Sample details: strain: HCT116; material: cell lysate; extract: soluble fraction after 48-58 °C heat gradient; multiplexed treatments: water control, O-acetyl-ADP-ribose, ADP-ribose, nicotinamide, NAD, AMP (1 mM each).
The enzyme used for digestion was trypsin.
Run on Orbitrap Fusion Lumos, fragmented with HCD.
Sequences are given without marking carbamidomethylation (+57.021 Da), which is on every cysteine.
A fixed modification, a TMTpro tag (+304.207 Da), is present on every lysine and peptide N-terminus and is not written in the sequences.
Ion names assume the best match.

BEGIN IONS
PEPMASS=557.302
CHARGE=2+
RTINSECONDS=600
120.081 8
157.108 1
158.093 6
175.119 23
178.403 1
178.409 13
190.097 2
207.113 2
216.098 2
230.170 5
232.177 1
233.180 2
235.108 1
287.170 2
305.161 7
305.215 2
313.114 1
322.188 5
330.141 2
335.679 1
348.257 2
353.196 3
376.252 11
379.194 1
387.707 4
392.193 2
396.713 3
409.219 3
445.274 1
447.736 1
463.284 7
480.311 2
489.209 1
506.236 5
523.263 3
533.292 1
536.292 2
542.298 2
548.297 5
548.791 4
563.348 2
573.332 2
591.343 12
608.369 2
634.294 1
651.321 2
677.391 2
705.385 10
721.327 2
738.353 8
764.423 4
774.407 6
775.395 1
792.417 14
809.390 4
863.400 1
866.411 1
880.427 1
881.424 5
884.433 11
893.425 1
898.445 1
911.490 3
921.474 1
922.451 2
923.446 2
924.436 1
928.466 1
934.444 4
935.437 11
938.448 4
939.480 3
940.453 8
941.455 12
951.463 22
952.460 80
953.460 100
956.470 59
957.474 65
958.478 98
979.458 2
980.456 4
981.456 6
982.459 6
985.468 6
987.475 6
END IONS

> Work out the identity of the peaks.
175.119 is y1 +R, 322.188 is y2 +F, 409.219 is y3 +S, 523.263 is y4 +N, 651.321 is y5 +Q, 738.353 is y6 +S, 376.252 is b1 +A, 463.284 is b2 +S, 591.343 is b3 +Q, 705.385 is b4 +N, 792.417 is b5 +S, 939.480 is b6 +F, 157.108 is y1-H2O, 158.093 is y1-NH3, 305.161 is y2-NH3, 392.193 is y3-NH3, 506.236 is y4-NH3, 634.294 is y5-NH3, 721.327 is y6-NH3, 445.274 is b2-H2O, 573.332 is b3-H2O, 774.407 is b5-H2O, 775.395 is b5-NH3, 921.474 is b6-H2O, 922.451 is b6-NH3, 348.257 is a1, 563.348 is a3, 677.391 is a4, 764.423 is a5, 911.490 is a6, 548.297 is parent-H2O++, 548.791 is parent-NH3++, 330.141 is internal SQN, 120.081 is immonium F, 305.215 is whole tag

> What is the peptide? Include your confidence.
#1 ASQNSFR	high, 99%

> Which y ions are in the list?
y1, y2, y3, y4, y5 and y6.

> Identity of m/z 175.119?
m/z 175.119 corresponds to y1, i.e. the last residue (R), charge 1+.

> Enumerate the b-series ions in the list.
b1, b2, b3, b4, b5 and b6.

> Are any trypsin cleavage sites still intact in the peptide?
Missed sites: 0.